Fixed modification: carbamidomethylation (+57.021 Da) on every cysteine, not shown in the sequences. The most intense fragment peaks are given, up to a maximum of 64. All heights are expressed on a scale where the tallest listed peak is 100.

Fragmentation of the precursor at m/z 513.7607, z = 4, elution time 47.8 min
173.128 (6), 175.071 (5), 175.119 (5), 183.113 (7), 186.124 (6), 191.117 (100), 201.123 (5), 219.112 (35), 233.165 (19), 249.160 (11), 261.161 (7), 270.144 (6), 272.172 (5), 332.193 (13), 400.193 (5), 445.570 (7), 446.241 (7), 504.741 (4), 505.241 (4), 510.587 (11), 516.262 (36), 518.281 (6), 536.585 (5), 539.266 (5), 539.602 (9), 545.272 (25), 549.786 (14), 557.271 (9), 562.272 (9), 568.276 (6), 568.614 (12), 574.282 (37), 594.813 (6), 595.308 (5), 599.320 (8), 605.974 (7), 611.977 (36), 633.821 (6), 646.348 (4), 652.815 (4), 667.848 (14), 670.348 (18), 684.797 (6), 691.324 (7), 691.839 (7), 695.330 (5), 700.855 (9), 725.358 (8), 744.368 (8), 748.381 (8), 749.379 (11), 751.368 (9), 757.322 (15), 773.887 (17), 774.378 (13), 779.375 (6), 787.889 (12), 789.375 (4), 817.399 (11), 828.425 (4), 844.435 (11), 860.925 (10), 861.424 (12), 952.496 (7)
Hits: {"AFLSSPDHVNRPIN(+0.98)GNGKQ": "60%", "AFLSSPDHVNRPINGN(+0.98)GKQ": "35%"}
The site of the modification is ambiguous.
Measured neutral mass: 2051.014 Da
Annotation for the leading candidate:
173.128	internal-LS-28
175.071	internal-SS
183.113	internal-LS-18
186.124	internal-GK
191.117	a2
201.123	internal-LS
219.112	b2
233.165	internal-FL-28
261.161	internal-FL
332.193	b3
445.570	y12(3+)
446.241	y4
516.262	y14(3+)
545.272	y15(3+)
549.786	y10(2+)
574.282	b16(3+)
599.320	y11(2+)
611.977	y17(3+)
652.815	b12-17(2+)
667.848	y12(2+)
725.358	y13(2+)
773.887	y14(2+)
817.399	y15(2+)
828.425	y8
860.925	b16(2+)
861.424	b16(2+) isotope

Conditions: Species of origin: Cricetulus griseus. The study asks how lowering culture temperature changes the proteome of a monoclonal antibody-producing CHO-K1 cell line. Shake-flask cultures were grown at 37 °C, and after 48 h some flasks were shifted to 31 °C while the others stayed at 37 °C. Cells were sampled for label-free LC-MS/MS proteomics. Digestion enzyme: trypsin. The mass spectrometer used was Orbitrap Eclipse, with HCD as the fragmentation method.